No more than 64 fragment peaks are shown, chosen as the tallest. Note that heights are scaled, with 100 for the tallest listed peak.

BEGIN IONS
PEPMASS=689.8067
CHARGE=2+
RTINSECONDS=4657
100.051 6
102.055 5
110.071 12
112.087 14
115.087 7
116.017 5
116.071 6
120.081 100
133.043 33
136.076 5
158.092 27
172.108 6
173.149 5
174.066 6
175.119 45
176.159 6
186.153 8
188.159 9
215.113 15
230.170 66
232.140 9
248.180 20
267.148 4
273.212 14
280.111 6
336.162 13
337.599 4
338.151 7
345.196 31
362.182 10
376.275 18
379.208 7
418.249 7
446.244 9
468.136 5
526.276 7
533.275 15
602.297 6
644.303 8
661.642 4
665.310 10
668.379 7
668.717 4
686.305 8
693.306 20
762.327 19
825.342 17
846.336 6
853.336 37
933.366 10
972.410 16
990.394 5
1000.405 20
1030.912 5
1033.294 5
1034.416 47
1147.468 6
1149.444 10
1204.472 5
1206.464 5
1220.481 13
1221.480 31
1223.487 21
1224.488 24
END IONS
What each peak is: 175.119 -> y1 +R, 232.140 -> y2 +G, 379.208 -> y3 +F, 526.276 -> y4 +F, 686.305 -> y5 +C[Carbamidomethyl], 846.336 -> y6 +C[Carbamidomethyl], 933.366 -> y7 +S, 1034.416 -> y8 +T, 345.196 -> b1 +[TMT6plex]-D, 446.244 -> b2 +T, 533.275 -> b3 +S, 693.306 -> b4 +C[Carbamidomethyl], 853.336 -> b5 +C[Carbamidomethyl], 1000.405 -> b6 +F, 1147.468 -> b7 +F, 158.092 -> y1-NH3, 215.113 -> y2-NH3, 362.182 -> y3-NH3, 418.249 -> a2, 665.310 -> a4, 825.342 -> a5, 972.410 -> a6, 468.136 -> internal C[Carbamidomethyl]C[Carbamidomethyl]F, 112.087 -> R-NH3 immonium, 120.081 -> F immonium, 133.043 -> C(cam) immonium, 230.170 -> tag ion
Proposed peptide: [TMT6plex]-DTSC[Carbamidomethyl]C[Carbamidomethyl]FFGR (0.99)
Elemental formula: C55[13C]4H88N15[15N]O18S2 | Theoretical neutral mass: 1377.6008 Da | Precursor mass error: -1.4 ppm | Explained intensity: 63% | Cleavages seen: 8 of 8 | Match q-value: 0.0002 | Organism: Mus musculus | Precursor neutral mass: 1377.599 Da | Order not shown by the fragments: none

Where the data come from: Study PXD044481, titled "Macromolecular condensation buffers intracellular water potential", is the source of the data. Sample: Mus musculus. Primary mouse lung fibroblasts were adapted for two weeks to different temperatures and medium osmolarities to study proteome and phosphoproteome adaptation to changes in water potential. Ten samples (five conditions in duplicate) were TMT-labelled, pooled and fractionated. Recorded for this sample: material: primary lung fibroblasts; tmt channels: control, hypoosmotic, hyperosmotic, low temperature, high temperature (duplicates) mixed in one run. Digest: trypsin. Spectra were acquired by HCD fragmentation; the instrument was Q Exactive.